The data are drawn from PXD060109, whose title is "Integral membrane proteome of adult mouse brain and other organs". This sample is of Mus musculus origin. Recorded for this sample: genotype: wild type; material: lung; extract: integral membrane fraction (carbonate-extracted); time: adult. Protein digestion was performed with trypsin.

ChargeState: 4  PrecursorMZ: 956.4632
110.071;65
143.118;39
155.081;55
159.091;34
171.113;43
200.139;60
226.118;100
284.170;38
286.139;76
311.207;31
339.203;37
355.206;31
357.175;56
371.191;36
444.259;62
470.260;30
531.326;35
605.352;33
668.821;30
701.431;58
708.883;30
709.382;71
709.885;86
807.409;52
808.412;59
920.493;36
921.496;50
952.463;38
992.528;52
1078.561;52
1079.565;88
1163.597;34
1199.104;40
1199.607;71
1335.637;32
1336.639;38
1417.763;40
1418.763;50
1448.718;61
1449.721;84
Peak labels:
m/z 531.326: y(4)
m/z 701.431: y(6) +GI
m/z 444.259: y(7)++ +W
m/z 200.139: a(2)
m/z 110.071: imm. H
m/z 159.091: imm. W
Interpretation: NLSQILSDREEIAHHMQSTLDDATDDWGIKVER
Match probability: 0.60
Measured neutral mass: 3821.824 Da
Likely co-fragmented peptide: VADALANAAGHLDDLPGALSALSDLHAHK (3+), giving b(2) 171.113, y(2) 284.170, b(3) 286.139, y(3) 355.206, b(4) 357.175, b(5) 470.260, y(5) 605.352, y(7) 807.409, y(8) 920.493, y(10) 1078.561